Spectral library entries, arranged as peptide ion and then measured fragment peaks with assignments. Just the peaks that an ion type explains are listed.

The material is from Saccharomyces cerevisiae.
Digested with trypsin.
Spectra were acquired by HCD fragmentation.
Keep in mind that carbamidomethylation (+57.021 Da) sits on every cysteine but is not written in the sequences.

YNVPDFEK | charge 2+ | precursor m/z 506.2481
mass = 84.081 rel = 2.7 ann = Imm-K-NH3
mass = 120.082 rel = 17.2 ann = Imm-F
mass = 129.103 rel = 4.7 ann = y1-H2O+
mass = 130.087 rel = 3.0 ann = y1-NH3+
mass = 136.077 rel = 100.0 ann = Imm-Y
mass = 147.114 rel = 7.3 ann = y1+
mass = 185.094 rel = 1.0 ann = int(PD-CO)
mass = 186.126 rel = 3.4 ann = int(NV-CO)
mass = 213.090 rel = 11.0 ann = int(PD)
mass = 214.121 rel = 1.3 ann = int(NV)
mass = 235.110 rel = 1.5 ann = int(DF-CO)
mass = 249.126 rel = 1.3 ann = int(FE-CO)
mass = 250.122 rel = 10.1 ann = a2+
mass = 258.148 rel = 4.5 ann = y2-H2O+
mass = 261.090 rel = 16.9 ann = b2-NH3+
mass = 263.106 rel = 1.5 ann = int(DF)
mass = 276.159 rel = 6.2 ann = y2+
mass = 277.122 rel = 3.0 ann = int(FE)
mass = 278.117 rel = 82.7 ann = b2+
mass = 318.159 rel = 4.6 ann = y5++
mass = 360.160 rel = 11.7 ann = b3-NH3+
mass = 377.187 rel = 3.4 ann = b3+
mass = 392.150 rel = 1.3 ann = int(DFE)
mass = 423.229 rel = 16.8 ann = y3+
mass = 459.230 rel = 1.1 ann = int(VPDF)
mass = 489.204 rel = 12.6 ann = int(PDFE)
mass = 538.258 rel = 8.9 ann = y4+
mass = 617.301 rel = 3.2 ann = y5-H2O+
mass = 635.311 rel = 63.4 ann = y5+
mass = 716.370 rel = 1.1 ann = y6-H2O+
mass = 734.381 rel = 15.5 ann = y6+
mass = 831.398 rel = 4.3 ann = y7-NH3+
mass = 848.425 rel = 7.2 ann = y7+
Match probability: 0.99

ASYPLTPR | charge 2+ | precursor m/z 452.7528
mass = 86.097 rel = 58.5 ann = Imm-L/I
mass = 131.083 rel = 5.9 ann = a2+
mass = 136.077 rel = 100.0 ann = Imm-Y
mass = 159.078 rel = 5.4 ann = b2+
mass = 175.121 rel = 12.8 ann = y1+
mass = 183.151 rel = 8.1 ann = int(PL-CO)
mass = 211.146 rel = 4.6 ann = int(PL)
mass = 223.110 rel = 8.8 ann = int(SY-CO)
mass = 251.105 rel = 37.9 ann = int(SY)
mass = 255.148 rel = 6.0 ann = y2-NH3+
mass = 272.174 rel = 6.0 ann = y2+
mass = 283.179 rel = 3.2 ann = y5-H2O++
mass = 292.185 rel = 41.3 ann = y5++
mass = 304.133 rel = 5.5 ann = b3-H2O+
mass = 373.224 rel = 13.0 ann = y3+
mass = 373.717 rel = 2.8 ann = y6++
mass = 486.309 rel = 16.4 ann = y4+
mass = 583.362 rel = 78.1 ann = y5+
mass = 746.426 rel = 6.2 ann = y6+
Match probability: 0.99